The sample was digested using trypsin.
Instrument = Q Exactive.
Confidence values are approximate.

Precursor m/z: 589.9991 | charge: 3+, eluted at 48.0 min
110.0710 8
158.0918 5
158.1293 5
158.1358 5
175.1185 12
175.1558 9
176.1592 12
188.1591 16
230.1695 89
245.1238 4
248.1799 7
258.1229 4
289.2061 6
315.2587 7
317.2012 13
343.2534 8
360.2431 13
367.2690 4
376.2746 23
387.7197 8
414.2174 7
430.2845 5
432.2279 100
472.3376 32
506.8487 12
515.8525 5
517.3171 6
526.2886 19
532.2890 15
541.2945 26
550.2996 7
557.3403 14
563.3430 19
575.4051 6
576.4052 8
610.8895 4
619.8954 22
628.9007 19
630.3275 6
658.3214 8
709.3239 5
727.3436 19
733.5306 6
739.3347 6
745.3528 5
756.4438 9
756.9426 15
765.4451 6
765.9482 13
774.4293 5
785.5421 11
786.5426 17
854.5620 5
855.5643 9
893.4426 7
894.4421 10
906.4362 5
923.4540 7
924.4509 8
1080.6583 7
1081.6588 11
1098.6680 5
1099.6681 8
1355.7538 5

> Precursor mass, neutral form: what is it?
1766.975 Da. Working: subtract the proton mass 1.00728 from the m/z, then multiply by 3.

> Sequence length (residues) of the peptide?
A total of 9 residues.

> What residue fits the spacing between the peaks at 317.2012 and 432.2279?
Delta = 115.0267; match: aspartate (D) (residue mass 115.0269).

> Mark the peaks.
376.27 -> y1 +K(+229.16), 733.53 -> y2 +K(+229.16), 367.27 -> y2(2+), 472.34 -> y4(2+) +PI, 317.20 -> b1 +(+229.16)-S, 432.23 -> b2 +D, 658.32 -> b4 +PE, 506.85 -> y5-H3PO4(2+), 619.90 -> y7-H3PO4(2+), 414.22 -> b2-H2O, 727.34 -> b5-H3PO4, 289.21 -> a1, 630.33 -> a4, 557.34 -> precursor-H3PO4(3+), 230.17 -> whole tag

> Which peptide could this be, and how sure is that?
(+229.16)-SDPES(+79.97)PIK(+229.16)K(+229.16)
Confidence: 0.99

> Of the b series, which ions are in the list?
b1, b2 and b4.

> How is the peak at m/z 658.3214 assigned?
m/z 658.3214 is identified as b4, representing the first 4 residues (SDPE), charge 1+.